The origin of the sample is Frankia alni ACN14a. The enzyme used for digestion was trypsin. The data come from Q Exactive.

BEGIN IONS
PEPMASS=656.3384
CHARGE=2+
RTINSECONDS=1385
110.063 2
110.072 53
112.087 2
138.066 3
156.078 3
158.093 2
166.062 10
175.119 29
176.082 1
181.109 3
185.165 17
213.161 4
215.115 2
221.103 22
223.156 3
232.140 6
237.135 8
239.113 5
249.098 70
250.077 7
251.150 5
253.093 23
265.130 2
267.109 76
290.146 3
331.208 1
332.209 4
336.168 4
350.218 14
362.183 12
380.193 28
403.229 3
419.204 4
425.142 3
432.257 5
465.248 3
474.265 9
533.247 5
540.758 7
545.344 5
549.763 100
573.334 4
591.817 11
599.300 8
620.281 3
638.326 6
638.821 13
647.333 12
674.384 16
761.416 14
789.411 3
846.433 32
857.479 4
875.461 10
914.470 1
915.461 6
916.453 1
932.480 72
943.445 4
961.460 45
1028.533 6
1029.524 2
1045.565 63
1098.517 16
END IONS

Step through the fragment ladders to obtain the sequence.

The precursor has m/z 656.3384 and charge 2+, which gives a neutral mass of 1310.662 Da.

y series, read from the C-terminus, starting from water plus a proton (19.018):
y1 175.119: +156.101 = R
y2 290.146: +115.027 = D
y3 403.229: +113.083 = L/I
y4 474.265: +71.036 = A
y5 573.334: +99.069 = V
y6 674.384: +101.050 = T
y7 761.416: +87.032 = S
y8 875.461: +114.045 = N
y9 932.480: +57.019 = G
y10 1045.565: +113.085 = L/I
End of the y ladder to MH+: 266.10 = a gap that could be E + H

b ladder, read from the N-terminal end, beginning with a proton (1.007):
b2 267.109: +266.102 = a gap that could be E + H
b3 380.193: +113.084 = L/I

Combined: [266.102]LGNSTVALDR. These steps give only the mass of each gap. Leu and Ile weigh the same, so both are written L.

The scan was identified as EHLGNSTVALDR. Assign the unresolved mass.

The gap of 266.102 is EH, calculated 266.102.
Its calculated mass is 1310.658 Da, and the precursor gives 1310.662.

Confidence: near certain, 99%
Marked peaks: 267.109 b2 | 932.480 y9 | 249.098 b2-H2O | 1045.565 y10 | 110.072 immonium H | 175.119 y1 | 380.193 b3 | 674.384 y6 | 761.416 y7 | 362.183 b3-H2O | 647.333 precursor-H2O^2 | 591.817 y11^2 | 875.461 y8 | 474.265 y4 | 1028.533 y10-NH3 | 915.461 y9-NH3 | 239.113 a2 | 533.247 b5-H2O | 251.150 int HL | 419.204 b4-H2O | 573.334 y5 | 403.229 y3 | 290.146 y2 | 223.156 int HL-CO | 620.281 b6-H2O | 112.087 immonium R-NH3 | 158.093 y1-NH3 | 914.470 y9-H2O
Probably mixed in: IVHDGDEITVGR [z=2] - 213.161 b2 | 232.140 y2 | 331.208 y3 | 350.218 b3 | 432.257 y4 | 465.248 b4 | 545.344 y5 | 789.411 y7 | 846.433 y8 | 961.460 y9 | 1098.517 y10